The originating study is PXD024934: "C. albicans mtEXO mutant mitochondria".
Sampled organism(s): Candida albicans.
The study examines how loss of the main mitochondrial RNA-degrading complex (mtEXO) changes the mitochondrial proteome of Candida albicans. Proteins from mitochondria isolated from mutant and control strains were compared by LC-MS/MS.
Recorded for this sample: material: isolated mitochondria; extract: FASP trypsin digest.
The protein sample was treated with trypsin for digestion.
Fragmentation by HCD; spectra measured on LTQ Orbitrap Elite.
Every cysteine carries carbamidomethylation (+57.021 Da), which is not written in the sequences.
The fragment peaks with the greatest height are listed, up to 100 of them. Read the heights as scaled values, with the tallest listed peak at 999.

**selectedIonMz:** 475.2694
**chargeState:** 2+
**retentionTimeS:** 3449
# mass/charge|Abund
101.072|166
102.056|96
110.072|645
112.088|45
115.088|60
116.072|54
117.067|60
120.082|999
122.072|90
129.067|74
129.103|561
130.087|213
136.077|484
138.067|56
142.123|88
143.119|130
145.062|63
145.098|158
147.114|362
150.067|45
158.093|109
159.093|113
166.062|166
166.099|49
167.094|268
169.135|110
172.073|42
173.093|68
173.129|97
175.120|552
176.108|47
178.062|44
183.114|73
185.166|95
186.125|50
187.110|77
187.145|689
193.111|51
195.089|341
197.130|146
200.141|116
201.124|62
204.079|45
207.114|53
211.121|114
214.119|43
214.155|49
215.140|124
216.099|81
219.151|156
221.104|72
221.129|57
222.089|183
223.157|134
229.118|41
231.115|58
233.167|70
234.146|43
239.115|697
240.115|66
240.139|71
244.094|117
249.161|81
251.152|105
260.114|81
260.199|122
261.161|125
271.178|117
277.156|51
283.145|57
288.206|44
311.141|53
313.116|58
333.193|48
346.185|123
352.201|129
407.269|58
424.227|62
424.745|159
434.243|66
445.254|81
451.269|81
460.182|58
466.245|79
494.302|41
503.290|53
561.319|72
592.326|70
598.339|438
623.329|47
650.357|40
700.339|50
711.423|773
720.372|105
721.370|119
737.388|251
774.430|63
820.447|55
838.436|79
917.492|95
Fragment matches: 175.120 -> y(1), 288.206 -> y(2), 451.269 -> y(3), 598.339 -> y(4), 711.423 -> y(5), 424.745 -> y(6)^2+, 239.115 -> b(2), 352.201 -> b(3), 158.093 -> y(1)-NH3, 271.178 -> y(2)-NH3, 434.243 -> y(3)-NH3, 221.104 -> b(2)-H2O, 211.121 -> a(2), 424.227 -> internal LFY, 110.072 -> imm(H), 112.088 -> imm(R-NH3), 120.082 -> imm(F), 136.077 -> imm(Y)
Potential peptides:
#1 THLFYIR | secure, 99%
PTMs: none | Precursor error: +6.4 ppm | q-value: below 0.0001 | Protein's organism: Candida albicans